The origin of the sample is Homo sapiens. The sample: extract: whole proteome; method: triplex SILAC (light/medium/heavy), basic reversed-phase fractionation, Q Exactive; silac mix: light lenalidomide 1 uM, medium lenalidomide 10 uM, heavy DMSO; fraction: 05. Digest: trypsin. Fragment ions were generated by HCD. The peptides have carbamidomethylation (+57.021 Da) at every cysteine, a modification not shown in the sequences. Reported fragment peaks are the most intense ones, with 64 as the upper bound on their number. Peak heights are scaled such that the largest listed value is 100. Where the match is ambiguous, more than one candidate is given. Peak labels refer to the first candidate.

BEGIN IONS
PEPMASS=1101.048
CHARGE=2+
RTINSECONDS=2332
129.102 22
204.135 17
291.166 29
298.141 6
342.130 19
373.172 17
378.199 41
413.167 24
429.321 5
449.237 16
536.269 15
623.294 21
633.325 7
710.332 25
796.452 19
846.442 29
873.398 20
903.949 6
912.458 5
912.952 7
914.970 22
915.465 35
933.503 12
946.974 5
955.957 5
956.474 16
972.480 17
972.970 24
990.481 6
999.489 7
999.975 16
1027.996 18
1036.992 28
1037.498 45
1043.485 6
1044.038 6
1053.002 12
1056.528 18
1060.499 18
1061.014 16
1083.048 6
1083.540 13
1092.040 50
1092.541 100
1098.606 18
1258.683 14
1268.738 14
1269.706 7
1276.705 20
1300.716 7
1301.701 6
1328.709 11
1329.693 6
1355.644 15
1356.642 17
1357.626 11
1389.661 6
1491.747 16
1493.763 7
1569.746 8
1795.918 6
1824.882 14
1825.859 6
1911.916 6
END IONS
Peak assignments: 204.135 = y2 | 291.166 = y3 | 378.199 = y4 | 449.237 = y5 | 536.269 = y6 | 623.294 = y7 | 710.332 = y8 | 873.398 = y9 | 1355.644 = y14 | 914.970 = y18^2 | 972.480 = y19^2 | 1036.992 = y20^2 | 373.172 = b3 | 633.325 = b5 | 846.442 = b7 | 1328.709 = b12 | 1491.747 = b13 | 912.458 = b17^2 | 955.957 = b18^2 | 999.489 = b19^2 | 1027.996 = b20^2 | 129.102 = y1-18 | 903.949 = b17-17^2 | 946.974 = b18-18^2 | 990.481 = b19-18^2 | 1092.040 = precursor-18^2 | 1092.541 = precursor-17^2 | 912.952 = b17^2 isotope | 915.465 = y18^2 isotope | 1037.498 = y20^2 isotope | 1356.642 = y14 isotope
Interpretation: KEDLFGRPSQGLYSSSASSGK (99%)
Modified residues: none
Elemental formula: C94H149N27O34
Explained intensity: 63%
Cleavages seen: 14 of 20
Protein's organism: Homo sapiens
Measured neutral mass: 2200.081 Da